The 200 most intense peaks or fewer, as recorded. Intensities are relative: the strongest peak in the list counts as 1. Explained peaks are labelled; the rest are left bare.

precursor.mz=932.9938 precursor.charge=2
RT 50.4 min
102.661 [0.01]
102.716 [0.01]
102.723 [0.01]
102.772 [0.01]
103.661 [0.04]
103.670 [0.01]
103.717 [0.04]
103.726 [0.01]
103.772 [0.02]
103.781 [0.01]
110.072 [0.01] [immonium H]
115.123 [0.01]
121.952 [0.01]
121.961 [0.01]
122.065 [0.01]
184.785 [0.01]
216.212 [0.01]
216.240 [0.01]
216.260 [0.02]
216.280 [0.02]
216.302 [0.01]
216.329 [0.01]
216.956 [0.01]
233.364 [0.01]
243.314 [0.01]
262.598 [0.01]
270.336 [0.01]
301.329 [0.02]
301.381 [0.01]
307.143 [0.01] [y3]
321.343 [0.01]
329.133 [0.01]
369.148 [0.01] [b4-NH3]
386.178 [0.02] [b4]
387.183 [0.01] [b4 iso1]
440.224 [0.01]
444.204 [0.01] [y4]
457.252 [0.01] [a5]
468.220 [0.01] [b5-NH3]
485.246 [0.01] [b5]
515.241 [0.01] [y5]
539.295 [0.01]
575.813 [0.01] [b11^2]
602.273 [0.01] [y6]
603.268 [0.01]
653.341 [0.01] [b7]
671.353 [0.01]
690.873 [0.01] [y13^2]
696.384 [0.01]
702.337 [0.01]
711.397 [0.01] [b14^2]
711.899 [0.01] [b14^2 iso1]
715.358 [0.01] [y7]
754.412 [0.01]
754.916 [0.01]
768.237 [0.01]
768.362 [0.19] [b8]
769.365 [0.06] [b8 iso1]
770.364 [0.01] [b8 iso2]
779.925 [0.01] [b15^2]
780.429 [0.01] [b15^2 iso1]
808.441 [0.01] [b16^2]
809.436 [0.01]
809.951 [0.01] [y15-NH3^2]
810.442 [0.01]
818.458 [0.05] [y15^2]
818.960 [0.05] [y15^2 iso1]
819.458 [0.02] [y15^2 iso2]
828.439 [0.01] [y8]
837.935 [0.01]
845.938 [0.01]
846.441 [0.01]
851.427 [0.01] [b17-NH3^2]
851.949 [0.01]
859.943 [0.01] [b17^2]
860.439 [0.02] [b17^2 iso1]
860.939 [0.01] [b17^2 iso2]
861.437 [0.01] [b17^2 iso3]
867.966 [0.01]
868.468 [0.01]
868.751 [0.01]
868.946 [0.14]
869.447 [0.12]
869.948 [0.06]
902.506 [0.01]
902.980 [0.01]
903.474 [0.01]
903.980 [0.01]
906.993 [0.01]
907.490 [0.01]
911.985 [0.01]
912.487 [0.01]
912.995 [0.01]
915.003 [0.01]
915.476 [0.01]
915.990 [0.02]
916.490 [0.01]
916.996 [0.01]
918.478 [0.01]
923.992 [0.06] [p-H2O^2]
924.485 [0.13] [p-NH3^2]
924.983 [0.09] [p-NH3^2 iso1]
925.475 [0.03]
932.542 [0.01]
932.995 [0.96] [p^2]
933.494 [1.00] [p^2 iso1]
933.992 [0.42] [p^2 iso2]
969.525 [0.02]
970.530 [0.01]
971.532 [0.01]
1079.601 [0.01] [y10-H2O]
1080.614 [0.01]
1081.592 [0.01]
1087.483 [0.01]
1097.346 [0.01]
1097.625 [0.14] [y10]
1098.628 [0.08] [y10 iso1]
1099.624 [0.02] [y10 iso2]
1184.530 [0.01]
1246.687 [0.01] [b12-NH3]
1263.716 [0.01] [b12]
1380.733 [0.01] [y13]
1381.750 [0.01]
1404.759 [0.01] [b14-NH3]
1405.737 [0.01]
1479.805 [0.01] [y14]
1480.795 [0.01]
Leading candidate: GGDRVPADLRIISAHGCK
Match probability: 0.99
Other possibilities: none found
PTMs: none
Precursor mass error: -0.4 ppm
Intensity explained: 80%
Bonds covered: 13 of 17
Protein match: Sodium/potassium-transporting ATPase subunit alpha-3 (Atp1a3, Q6PIC6)
Protein positions: 185-202
Neutral mass: 1863.973 Da

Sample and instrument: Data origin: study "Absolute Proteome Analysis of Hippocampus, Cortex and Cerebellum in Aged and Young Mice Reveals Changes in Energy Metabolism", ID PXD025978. Source organism: Mus musculus. Experimental condition: strain: C57BL/10J; extract: SDS lysate, MED FASP LysC and trypsin digest. Proteolysis: trypsin. These are HCD spectra acquired on Q Exactive HF.